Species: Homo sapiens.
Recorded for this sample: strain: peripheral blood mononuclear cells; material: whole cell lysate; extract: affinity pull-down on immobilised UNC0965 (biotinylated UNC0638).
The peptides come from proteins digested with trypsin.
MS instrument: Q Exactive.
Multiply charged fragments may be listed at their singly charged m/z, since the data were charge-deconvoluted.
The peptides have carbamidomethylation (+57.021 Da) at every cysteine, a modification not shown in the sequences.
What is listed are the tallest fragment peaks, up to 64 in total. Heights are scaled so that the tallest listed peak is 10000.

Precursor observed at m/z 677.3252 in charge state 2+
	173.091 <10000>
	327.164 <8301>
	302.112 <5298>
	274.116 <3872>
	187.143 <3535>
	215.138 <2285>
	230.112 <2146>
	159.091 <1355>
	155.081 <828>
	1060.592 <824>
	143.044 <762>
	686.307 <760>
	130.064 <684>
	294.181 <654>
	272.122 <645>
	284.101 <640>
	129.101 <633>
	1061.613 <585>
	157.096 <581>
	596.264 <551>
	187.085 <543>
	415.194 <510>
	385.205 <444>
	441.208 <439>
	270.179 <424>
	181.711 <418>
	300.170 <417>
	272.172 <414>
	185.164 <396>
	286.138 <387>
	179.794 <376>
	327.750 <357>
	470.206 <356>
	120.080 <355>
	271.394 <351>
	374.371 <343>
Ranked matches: {"DWIDGVLNNPGPG": "99%"}
Molecular formula: C60H88N16O20; Matched intensity: 74%; Organism: Homo sapiens; Precursor neutral mass: 1352.636 Da; Peptide ends: one end was not made by the enzyme; Order taken from the database: D1-W2, D4-V6, L7-N8, P12-G13
Ions assigned:
129.10 → int. GV-CO
155.08 → y2-H2O
157.10 → int. GV
159.09 → immonium W
173.09 → y2
230.11 → y3
270.18 → int. GVL
272.12 → int. DGV
272.17 → int. WI-CO
274.12 → a2
284.10 → b2-H2O
286.14 → int. IDG
300.17 → int. WI
302.11 → b2
327.16 → y4
385.21 → int. IDGV
415.19 → b3
441.21 → y5
686.31 → b6